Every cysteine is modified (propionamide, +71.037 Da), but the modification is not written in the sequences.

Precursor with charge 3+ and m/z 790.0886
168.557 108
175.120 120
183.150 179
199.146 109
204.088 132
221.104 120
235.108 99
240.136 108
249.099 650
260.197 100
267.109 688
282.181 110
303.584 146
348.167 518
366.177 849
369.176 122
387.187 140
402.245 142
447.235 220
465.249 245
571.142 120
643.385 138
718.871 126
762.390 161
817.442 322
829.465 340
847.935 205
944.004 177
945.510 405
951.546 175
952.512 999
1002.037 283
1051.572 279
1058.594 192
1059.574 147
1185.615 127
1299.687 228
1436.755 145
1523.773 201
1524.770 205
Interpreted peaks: y1 = 175.120, y3 = 402.245, y5 = 643.385, y6 = 829.465, y9 = 1185.615, y10 = 1299.687, y11 = 1436.755, y11^2 = 718.871, y12 = 1523.773, y12^2 = 762.390, y16^2 = 952.512, y17^2 = 1002.037, y18^2 = 1051.572, b2 = 267.109, b3 = 366.177, b4 = 465.249, y16-17^2 = 944.004, b2-18 = 249.099, b3-18 = 348.167, b4-18 = 447.235, internal-VV = 199.146, internal-PIA = 282.181, y12 M+1 = 1524.770
Matches: {"EHVVPIAVSHNDQIWQIQVR": "very strong"}
PTMs: none; Molecular formula: C106H166N32O30; Intensity explained: 71%; Cleavages seen: 11 of 19; From protein: Cadherin-16 (CDH16, Q5E9G7); Taxon: Bos taurus; Observed mass: 2367.244 Da; Order taken from the database: E1-H2, P5-V8, D12-I14, Q16-I17, Q18-V19

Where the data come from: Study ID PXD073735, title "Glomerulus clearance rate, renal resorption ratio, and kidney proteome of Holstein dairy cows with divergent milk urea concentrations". The sample comes from Bos taurus. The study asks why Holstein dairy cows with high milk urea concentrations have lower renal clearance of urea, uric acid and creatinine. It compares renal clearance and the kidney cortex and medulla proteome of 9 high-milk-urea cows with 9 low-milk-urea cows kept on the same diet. Sample details: strain: German Holstein; material: kidney cortex and medulla; medium: total mixed ration, 15% crude protein. The enzyme used for digestion was trypsin. The data come from Q Exactive HF.